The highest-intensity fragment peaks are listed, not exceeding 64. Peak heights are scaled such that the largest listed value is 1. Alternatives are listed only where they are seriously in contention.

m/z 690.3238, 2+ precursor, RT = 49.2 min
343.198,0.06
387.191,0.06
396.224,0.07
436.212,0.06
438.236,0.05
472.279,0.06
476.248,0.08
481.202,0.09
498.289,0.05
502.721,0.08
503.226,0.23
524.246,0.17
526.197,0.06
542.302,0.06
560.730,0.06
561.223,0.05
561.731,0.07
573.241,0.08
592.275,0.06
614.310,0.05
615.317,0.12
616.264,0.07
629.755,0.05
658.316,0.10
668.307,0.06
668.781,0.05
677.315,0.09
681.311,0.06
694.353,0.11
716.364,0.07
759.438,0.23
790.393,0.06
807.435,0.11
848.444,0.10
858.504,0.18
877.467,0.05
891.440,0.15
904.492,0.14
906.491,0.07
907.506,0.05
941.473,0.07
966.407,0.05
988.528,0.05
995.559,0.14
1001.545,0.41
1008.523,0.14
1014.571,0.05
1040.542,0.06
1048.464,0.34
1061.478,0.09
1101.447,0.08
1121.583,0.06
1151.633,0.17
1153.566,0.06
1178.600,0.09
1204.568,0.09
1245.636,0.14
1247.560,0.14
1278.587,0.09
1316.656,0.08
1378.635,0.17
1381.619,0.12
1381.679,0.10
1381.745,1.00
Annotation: 677.315 y6 | 790.393 y7 | 891.440 y8 | 387.191 y3-NH3 | 573.241 y5-NH3 | 681.311 precursor-H2O^2
Hits:
  (ac)-M(ox)EGLTLSDAEQK, strong
Modifications: acetylation on the N-terminus and oxidation on M1 | Formula: C56H94N14O24S | Mass error: +3.2 ppm | Cleavages seen: 3 of 11 | Organism: Homo sapiens | Stretches of unproven order: M1-L4, S7-K12

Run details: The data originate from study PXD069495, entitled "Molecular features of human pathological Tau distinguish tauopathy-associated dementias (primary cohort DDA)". Sampled organism(s): Homo sapiens. Experimental condition: material: cerebral cortex; clinical group: Alzheimer disease; extract: sarkosyl-insoluble fraction. Cleaved with trypsin. Instrument of acquisition: timsTOF Pro.